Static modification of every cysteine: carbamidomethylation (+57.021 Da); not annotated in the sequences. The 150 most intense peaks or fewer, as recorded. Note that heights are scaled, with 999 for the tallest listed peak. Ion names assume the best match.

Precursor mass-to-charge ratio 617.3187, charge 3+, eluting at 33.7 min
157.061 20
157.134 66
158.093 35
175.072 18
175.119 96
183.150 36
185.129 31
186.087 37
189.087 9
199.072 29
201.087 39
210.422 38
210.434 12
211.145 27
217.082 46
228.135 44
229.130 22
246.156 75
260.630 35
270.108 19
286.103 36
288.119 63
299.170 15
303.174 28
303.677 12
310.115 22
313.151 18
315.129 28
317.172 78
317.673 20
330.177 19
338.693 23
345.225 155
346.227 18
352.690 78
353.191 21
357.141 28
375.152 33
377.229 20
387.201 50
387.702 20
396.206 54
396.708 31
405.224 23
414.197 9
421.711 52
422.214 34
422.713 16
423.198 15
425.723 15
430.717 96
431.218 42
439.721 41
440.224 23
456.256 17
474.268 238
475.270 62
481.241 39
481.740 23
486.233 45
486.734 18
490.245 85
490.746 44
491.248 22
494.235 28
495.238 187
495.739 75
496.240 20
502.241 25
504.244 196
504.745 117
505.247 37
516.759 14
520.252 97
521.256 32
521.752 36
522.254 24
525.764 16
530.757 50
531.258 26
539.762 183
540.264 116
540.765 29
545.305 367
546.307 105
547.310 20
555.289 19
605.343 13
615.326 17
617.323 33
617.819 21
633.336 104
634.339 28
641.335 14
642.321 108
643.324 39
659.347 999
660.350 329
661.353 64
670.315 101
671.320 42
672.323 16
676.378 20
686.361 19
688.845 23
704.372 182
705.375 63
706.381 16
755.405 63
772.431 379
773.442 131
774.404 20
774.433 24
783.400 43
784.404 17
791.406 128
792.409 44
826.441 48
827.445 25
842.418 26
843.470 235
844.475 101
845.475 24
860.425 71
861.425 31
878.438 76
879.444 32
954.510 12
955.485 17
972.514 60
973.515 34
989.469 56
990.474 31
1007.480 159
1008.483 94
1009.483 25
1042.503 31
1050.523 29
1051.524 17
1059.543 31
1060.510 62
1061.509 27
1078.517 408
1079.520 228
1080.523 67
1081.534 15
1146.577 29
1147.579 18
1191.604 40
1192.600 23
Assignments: 175.119 is y1 | 246.156 is y2 | 345.225 is y3 | 474.268 is y4 | 545.305 is y5 | 659.347 is y6 | 330.177 is y6++ | 772.431 is y7 | 843.470 is y8 | 972.514 is y9 | 1059.543 is y10 | 1146.577 is y11 | 211.145 is b2 | 405.224 is b4 | 520.252 is b5 | 260.630 is b5++ | 633.336 is b6 | 317.172 is b6++ | 704.372 is b7 | 352.690 is b7++ | 791.406 is b8 | 396.206 is b8++ | 878.438 is b9 | 439.721 is b9++ | 1007.480 is b10 | 504.244 is b10++ | 1078.517 is b11 | 539.762 is b11++ | 1191.604 is b12 | 688.845 is b14++ | 158.093 is y1-NH3 | 229.130 is y2-NH3 | 456.256 is y4-H2O | 641.335 is y6-H2O | 642.321 is y6-NH3 | 755.405 is y7-NH3 | 826.441 is y8-NH3 | 954.510 is y9-H2O | 955.485 is y9-NH3 | 502.241 is b5-H2O | 615.326 is b6-H2O | 686.361 is b7-H2O | 387.201 is b8-H2O++ | 860.425 is b9-H2O | 430.717 is b9-H2O++ | 989.469 is b10-H2O | 495.238 is b10-H2O++ | 1060.510 is b11-H2O | 530.757 is b11-H2O++ | 183.150 is a2 | 377.229 is a4 | 605.343 is a6 | 676.378 is a7 | 1050.523 is a11 | 617.323 is prec+++ | 157.061 is SS-H2O internal | 157.134 is LA-CO internal | 175.072 is SS internal | 185.129 is LA internal | 186.087 is NA internal | 189.087 is SE-CO internal | 199.072 is SE-H2O internal | 201.087 is EA internal | 217.082 is SE internal | 228.135 is IN internal | 270.108 is SEA-H2O internal | 288.119 is SEA internal | 299.170 is AIN internal | 310.115 is GHD internal | 315.129 is NAE internal | 375.152 is ASSE internal | 414.197 is NAEV internal | 423.198 is LGHD internal | 317.673 is b6++ isotope | 346.227 is y3 isotope | 353.191 is b7++ isotope | 387.702 is b8-H2O++ isotope | 396.708 is b8++ isotope | 431.218 is b9-H2O++ isotope | 440.224 is b9++ isotope | 475.270 is y4 isotope | 495.739 is b10-H2O++ isotope | 496.240 is b10-H2O++ 2nd isotope | 504.745 is b10++ isotope | 505.247 is b10++ 2nd isotope | 521.256 is b5 isotope | 531.258 is b11-H2O++ isotope | 540.264 is b11++ isotope | 540.765 is b11++ 2nd isotope | 546.307 is y5 isotope | 547.310 is y5 2nd isotope | 634.339 is b6 isotope | 643.324 is y6-NH3 isotope | 660.350 is y6 isotope | 661.353 is y6 2nd isotope | 705.375 is b7 isotope | 706.381 is b7 2nd isotope | 773.442 is y7 isotope | 792.409 is b8 isotope | 827.445 is y8-NH3 isotope | 844.475 is y8 isotope | 845.475 is y8 2nd isotope | 861.425 is b9-H2O isotope | 879.444 is b9 isotope | 973.515 is y9 isotope | 990.474 is b10-H2O isotope | 1008.483 is b10 isotope | 1009.483 is b10 2nd isotope | 1051.524 is a11 isotope | 1061.509 is b11-H2O isotope | 1079.520 is b11 isotope | 1080.523 is b11 2nd isotope | 1081.534 is b11 3rd isotope | 1147.579 is y11 isotope | 1192.600 is b12 isotope
Peptide call: PLGHDLASSEAINAEVAR (almost certain, 99%)
Mods: none
Theoretical neutral mass: 1848.9330 Da
Precursor error: +0.7 ppm
Intensity explained: 89%
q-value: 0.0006
Source protein: Glucose-6-phosphate 1-dehydrogenase (zwf2, Q0K136)
Protein positions: 157-174
Order not fixed by the main ion series: P1-L2, G3-H4

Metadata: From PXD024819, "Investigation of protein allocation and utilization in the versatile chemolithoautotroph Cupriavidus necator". The sample is from Cupriavidus necator H16. The sample: strain: H16 (DSM 428); genome: GCA_000009285.2; material: whole cells; setting: chemostat steady state; medium: minimal medium, ammonium limitation (fructose carbon source); dilution rate: 0.25 per hour. Proteins were digested with trypsin. These are HCD spectra acquired on Q Exactive HF.